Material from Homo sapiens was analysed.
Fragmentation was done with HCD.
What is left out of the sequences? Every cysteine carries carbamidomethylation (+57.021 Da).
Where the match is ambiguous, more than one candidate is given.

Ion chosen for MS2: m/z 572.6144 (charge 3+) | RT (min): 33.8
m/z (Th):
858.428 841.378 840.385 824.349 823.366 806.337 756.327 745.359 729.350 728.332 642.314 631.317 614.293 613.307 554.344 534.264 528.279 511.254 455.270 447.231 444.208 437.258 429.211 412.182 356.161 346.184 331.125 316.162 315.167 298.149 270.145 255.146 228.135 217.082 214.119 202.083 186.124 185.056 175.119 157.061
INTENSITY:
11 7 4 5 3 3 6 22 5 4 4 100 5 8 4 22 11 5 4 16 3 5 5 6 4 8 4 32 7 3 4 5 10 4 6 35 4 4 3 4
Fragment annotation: y(1) +R at 175.119; y(3) +GN at 346.184; y(4) +T at 447.231; y(5) +S at 534.264; y(6) +P at 631.317; y(6)++ at 316.162; y(7) +N at 745.359; b(2) +SN at 202.083; b(3) +I at 315.167; b(4) +N at 429.211; b(5) +V at 528.279; b(7) +NS at 729.350; y(6)-H2O at 613.307; y(6)-NH3 at 614.293; y(7)-NH3 at 728.332; b(2)-NH3 at 185.056; b(4)-NH3 at 412.182; b(5)-NH3 at 511.254; b(8)-H2O at 840.385; b(8)-NH3 at 841.378; NV-CO internal at 186.124; NV internal at 214.119; SE internal at 217.082; NI internal at 228.135; NSE internal at 331.125; NSEL internal at 444.208
Likeliest peptide: SNINVNSELNPSTGNR
Match confidence: secure, 99%
Mods: none | Chemical formula: C68H114N24O28 | Error: -1.2 ppm | Cleavages seen: 11 of 15 | Protein match: Sister chromatid cohesion protein PDS5 homolog A (PDS5A, Q29RF7) | Taxon: Homo sapiens | Order not shown by the fragments: S1-N2, N6-S7, E8-L9, G14-N15